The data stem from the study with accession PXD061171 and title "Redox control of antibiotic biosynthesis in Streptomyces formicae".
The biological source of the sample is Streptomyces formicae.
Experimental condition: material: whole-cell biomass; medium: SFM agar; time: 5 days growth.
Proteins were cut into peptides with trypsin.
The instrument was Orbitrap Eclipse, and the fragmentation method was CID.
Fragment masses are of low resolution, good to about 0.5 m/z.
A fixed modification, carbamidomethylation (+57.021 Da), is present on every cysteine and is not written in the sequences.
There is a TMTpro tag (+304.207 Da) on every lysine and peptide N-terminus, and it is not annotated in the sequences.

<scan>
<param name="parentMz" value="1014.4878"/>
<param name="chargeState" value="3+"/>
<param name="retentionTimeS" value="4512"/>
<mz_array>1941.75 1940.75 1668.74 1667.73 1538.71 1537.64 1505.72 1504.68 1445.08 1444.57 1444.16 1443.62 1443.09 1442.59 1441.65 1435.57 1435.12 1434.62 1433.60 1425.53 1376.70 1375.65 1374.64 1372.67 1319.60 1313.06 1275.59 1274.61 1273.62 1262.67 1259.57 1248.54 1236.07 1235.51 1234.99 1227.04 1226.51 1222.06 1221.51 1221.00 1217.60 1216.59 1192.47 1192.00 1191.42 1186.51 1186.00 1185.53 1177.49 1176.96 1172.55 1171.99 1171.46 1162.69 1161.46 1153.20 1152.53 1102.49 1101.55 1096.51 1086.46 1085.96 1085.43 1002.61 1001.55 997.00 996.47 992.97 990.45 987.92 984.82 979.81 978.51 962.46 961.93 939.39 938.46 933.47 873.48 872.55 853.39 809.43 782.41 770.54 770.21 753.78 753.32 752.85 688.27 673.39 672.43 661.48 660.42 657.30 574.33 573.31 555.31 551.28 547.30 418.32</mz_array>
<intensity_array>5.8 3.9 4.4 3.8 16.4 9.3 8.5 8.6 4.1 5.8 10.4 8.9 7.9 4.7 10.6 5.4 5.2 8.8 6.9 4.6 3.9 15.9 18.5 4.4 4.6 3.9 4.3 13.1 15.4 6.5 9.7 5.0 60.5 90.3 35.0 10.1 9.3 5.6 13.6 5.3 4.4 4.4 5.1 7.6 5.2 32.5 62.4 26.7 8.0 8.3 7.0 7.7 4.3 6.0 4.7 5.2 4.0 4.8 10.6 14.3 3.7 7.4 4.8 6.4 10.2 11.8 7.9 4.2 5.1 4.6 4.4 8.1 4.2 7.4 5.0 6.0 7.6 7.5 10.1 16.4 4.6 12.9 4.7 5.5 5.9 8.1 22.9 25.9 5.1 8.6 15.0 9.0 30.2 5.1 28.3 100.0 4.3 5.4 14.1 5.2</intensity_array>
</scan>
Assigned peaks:
  573.31 y5
  672.43 y6 +V
  809.43 y7 +H
  938.46 y8 +E
  1101.55 y9 +Y
  551.28 y9 2+
  1216.59 y10 +D
  1273.62 y11 +G
  1374.64 y12 +T
  1537.64 y13 +Y
  1085.43 y19 2+
  1191.42 y21 2+ +PD
  418.32 b1 +L
  547.30 b2 +E
  660.42 b3 +L
  872.55 b5 +PD
  1001.55 b6 +E
  1161.46 b7 +C
  1262.67 b8 +T
  1319.60 b9 +G
  1433.60 b10 +N
  1504.68 b11 +A
  752.85 b11 2+
  1667.73 b12 +Y
  1940.75 b15 +TGD
  1186.00 b18 2+ +YEH
  1235.51 b19 2+ +V
  1434.62 b23 2+
  555.31 y5-H2O
  961.93 b15-H2O 2+
  1176.96 b18-NH3 2+ or b18-H2O 2+
  1226.51 b19-NH3 2+ or b19-H2O 2+
  574.33 y5 13C
  661.48 b3 13C
  673.39 y6 13C
  873.48 b5 13C
  1002.61 b6 13C
  1102.49 y9 13C
  1274.61 y11 13C
  1375.65 y12 13C
  1505.72 b11 13C
  1668.74 b12 13C
  1941.75 b15 13C
Best match: LELPDECTGNAYTGDYEHVPTSLR (99%)
Mods: only the fixed ones | Elemental formula: C125[13C]7H202N32[15N]2O46S | Calculated mass: 3040.4409 Da | Precursor error: +0.2 ppm | Share of listed intensity explained: 56% | Bond coverage: 19 of 23 | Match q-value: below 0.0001 | Organism: Streptomyces formicae | Order taken from the database: P4-D5, P20-L23